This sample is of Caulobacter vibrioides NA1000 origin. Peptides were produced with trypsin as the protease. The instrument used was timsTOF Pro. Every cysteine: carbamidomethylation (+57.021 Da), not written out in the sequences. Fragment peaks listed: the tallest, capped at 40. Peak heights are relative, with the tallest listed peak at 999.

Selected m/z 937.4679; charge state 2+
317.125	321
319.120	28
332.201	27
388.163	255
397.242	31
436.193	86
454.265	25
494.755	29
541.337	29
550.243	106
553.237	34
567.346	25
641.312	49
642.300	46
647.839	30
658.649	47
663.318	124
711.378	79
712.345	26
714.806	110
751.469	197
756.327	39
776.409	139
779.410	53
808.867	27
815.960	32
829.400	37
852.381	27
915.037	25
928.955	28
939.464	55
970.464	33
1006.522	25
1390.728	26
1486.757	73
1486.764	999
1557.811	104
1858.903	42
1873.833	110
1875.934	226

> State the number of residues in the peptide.
17 amino acid residues.

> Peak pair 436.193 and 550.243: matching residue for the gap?
Spacing 114.050 -> asparagine (N), residue mass 114.043.

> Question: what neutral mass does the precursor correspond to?
Applying (m/z − 1.00728) × 2 yields 1872.921 Da.

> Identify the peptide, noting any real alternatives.
MNAAPGVDLTQLLNNM(+15.99)R
How sure: 99%
Alternative assignments: nothing close

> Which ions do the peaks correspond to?
436.193 y3 | 550.243 y4 | 663.318 y5 | 776.409 y6 | 1486.764 y13 | 1557.811 y14 | 779.410 y14++ | 317.125 b3 | 388.163 b4 | 641.312 b7 | 756.327 b8 | 970.464 b10 | 494.755 y8-NH3++ | 852.381 b9-NH3 | 928.955 p-NH3++

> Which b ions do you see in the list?
b3, b4, b7, b8 and b10.

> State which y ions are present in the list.
y3, y4, y5, y6, y13 and y14.

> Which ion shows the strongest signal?
m/z: 1486.764 | Ion: y13 | Description: the last 13 residues (PGVDLTQLLNNMR), charge 1+